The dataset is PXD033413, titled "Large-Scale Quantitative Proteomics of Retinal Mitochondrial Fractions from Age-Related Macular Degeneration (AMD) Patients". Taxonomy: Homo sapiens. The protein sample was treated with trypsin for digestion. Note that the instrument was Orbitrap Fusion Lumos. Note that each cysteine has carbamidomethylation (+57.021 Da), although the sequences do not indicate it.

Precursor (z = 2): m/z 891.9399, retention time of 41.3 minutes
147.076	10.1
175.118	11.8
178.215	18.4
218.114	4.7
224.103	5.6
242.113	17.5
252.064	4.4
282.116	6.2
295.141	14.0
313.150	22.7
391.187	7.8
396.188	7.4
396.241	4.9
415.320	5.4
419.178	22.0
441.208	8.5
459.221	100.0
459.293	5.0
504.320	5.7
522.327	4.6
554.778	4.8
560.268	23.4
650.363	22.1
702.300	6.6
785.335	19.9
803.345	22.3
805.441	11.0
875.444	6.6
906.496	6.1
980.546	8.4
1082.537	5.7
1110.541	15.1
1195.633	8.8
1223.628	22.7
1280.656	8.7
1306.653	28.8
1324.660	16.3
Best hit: SGHHPGETPPLITPGSAQ
Assignment confidence: high
Close rivals: none found
Modified residues: none
Mass error: -2.5 ppm
Intensity explained: 72%
Bond coverage: 9 of 17
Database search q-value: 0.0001
Protein: FXYD domain-containing ion transport regulator 3 (FXYD3, Q14802)
Position in protein: 69-86
Observed mass: 1781.865 Da
Annotation:
147.076	10.1 "y1"
175.118	11.8 "?"
178.215	18.4 "?"
218.114	4.7 "y2"
224.103	5.6 "internal PGS-H2O"
242.113	17.5 "internal PGS"
252.064	4.4 "?"
282.116	6.2 "b3"
295.141	14.0 "?"
313.150	22.7 "internal PGSA"
391.187	7.8 "a4"
396.188	7.4 "?"
396.241	4.9 "?"
415.320	5.4 "?"
419.178	22.0 "b4"
441.208	8.5 "y5-H2O"
459.221	100.0 "y5"
459.293	5.0 "?"
504.320	5.7 "?"
522.327	4.6 "internal PPLIT"
554.778	4.8 "?"
560.268	23.4 "y6"
650.363	22.1 "?"
702.300	6.6 "b7"
785.335	19.9 "b8-H2O"
803.345	22.3 "b8"
805.441	11.0 "?"
875.444	6.6 "?"
906.496	6.1 "?"
980.546	8.4 "y10"
1082.537	5.7 "a11"
1110.541	15.1 "b11"
1195.633	8.8 "?"
1223.628	22.7 "b12"
1280.656	8.7 "?"
1306.653	28.8 "b13-H2O"
1324.660	16.3 "b13"